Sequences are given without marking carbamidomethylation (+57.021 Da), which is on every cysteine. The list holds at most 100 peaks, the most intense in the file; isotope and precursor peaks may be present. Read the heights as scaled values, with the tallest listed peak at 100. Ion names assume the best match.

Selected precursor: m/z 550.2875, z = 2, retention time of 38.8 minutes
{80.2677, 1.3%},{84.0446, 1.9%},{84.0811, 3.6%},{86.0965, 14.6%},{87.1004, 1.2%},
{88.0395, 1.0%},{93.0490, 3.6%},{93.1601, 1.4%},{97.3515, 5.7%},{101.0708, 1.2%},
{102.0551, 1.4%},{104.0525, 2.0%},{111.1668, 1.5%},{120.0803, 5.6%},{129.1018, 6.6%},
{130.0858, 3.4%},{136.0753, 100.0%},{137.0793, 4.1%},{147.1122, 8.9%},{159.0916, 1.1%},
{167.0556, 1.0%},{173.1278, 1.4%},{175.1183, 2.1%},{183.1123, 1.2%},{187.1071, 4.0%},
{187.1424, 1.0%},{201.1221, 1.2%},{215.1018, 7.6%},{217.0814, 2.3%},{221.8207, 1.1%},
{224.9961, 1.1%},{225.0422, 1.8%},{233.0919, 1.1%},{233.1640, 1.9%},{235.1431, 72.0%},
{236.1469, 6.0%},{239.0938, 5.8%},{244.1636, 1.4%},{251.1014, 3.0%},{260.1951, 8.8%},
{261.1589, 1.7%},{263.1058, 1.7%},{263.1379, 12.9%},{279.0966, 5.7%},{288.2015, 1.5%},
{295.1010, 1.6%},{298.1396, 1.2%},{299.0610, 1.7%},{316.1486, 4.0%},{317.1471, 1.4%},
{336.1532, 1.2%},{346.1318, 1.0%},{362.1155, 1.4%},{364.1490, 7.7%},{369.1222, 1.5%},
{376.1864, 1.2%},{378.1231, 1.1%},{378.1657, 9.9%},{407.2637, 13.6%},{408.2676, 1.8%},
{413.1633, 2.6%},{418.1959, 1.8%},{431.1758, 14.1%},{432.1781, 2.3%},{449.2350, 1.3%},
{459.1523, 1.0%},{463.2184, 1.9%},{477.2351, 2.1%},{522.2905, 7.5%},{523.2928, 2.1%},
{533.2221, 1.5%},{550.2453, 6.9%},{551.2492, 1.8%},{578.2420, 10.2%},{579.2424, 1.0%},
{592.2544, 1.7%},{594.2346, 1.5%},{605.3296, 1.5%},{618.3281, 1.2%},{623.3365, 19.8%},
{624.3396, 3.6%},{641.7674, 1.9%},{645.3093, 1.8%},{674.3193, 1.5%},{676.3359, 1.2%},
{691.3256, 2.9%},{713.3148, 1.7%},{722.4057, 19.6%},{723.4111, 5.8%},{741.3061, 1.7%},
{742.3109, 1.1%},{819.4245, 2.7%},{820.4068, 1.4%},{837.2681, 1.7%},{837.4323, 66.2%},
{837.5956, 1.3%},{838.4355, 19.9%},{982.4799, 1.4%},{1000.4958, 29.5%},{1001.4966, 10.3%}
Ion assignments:
ion	m/z
y1 +K	147.11
y2 +L	260.20
y3 +F	407.26
y4 +D	522.29
y5 +T	623.34
y6 +V	722.41
y7 +D	837.43
y8 +Y	1000.50
b2 +VY	263.14
b3 +D	378.17
b4 +V	477.24
y1-H2O	129.10
y1-NH3	130.09
y5-H2O	605.33
y7-H2O	819.42
y7-NH3	820.41
y8-H2O	982.48
a2	235.14
a4	449.24
int. VT-CO	173.13
int. VT-H2O	183.11
int. DV-CO	187.11
int. VT	201.12
int. DV	215.10
int. TD	217.08
int. FL-CO	233.16
int. YD-CO	251.10
int. FL	261.16
int. YD	279.10
int. DVT-H2O	298.14
int. DVT	316.15
int. TDF	364.15
int. DFL	376.19
int. DVTD	431.18
int. VTDF	463.22
K-NH3 immonium	84.08
L/I immonium	86.10
D immonium	88.04
F immonium	120.08
Y immonium	136.08
L/I immonium isotope	87.10
Y immonium isotope	137.08
a2 isotope	236.15
y3 isotope	408.27
int. DVTD isotope	432.18
y4 isotope	523.29
y5 isotope	624.34
y6 isotope	723.41
y7 isotope	838.44
y8 isotope	1001.50
Assignment: VYDVTDFLK
Probability correct: 0.99
Mods: none | Calculated mass: 1098.5597 Da | Mass error: +0.7 ppm | Share of listed intensity explained: 84% | Backbone bonds with an ion: 8 of 8 | Neutral mass: 1098.560 Da | Stretches of unproven order: none

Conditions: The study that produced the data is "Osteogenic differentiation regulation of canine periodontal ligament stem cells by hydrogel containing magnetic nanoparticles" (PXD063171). In terms of species, the sample is from Canis lupus lupus. Recorded for this sample: material: periodontal ligament stem cells. The proteins underwent trypsin digestion. Spectra were acquired on Q Exactive.